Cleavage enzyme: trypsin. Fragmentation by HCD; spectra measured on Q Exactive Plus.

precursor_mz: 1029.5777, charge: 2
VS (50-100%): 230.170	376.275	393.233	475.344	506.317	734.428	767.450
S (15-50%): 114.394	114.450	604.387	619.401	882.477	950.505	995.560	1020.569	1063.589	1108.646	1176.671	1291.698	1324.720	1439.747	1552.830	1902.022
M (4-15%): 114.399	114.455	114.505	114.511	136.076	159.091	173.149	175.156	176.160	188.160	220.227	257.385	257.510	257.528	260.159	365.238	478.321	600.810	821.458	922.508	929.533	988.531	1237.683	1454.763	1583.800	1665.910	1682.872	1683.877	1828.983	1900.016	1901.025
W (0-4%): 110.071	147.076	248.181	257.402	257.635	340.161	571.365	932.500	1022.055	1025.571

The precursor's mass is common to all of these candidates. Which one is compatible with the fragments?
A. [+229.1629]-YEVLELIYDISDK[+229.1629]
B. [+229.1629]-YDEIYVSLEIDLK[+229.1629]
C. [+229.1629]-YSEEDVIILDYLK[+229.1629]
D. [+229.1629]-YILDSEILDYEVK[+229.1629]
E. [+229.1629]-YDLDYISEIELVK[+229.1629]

Candidate D, [+229.1629]-YILDSEILDYEVK[+229.1629]. In terms of matched b and y ions, the counts are 6 for A, 6 for B, 6 for C, 24 for D and 6 for E.

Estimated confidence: 99%
Peaks accounted for: 734.428 is b4, 376.275 is y1, 230.170 is whole tag, 767.450 is y4, 393.233 is b1, 506.317 is b2, 475.344 is y2, 1324.720 is y9, 1291.698 is b9, 619.401 is b3, 950.505 is b6, 1063.589 is b7, 995.560 is y6, 882.477 is y5, 1020.569 is parent-H2O²⁺, 1552.830 is y11, 604.387 is y3, 1176.671 is b8, 1439.747 is y10, 1108.646 is y7, 365.238 is a1, 1665.910 is y12, 1583.800 is b11, 478.321 is a2, 821.458 is b5, 1683.877 is b12 iso1, 1682.872 is b12, 1454.763 is b10, 1237.683 is y8, 136.076 is imm. Y, 922.508 is a6, 932.500 is b6-H2O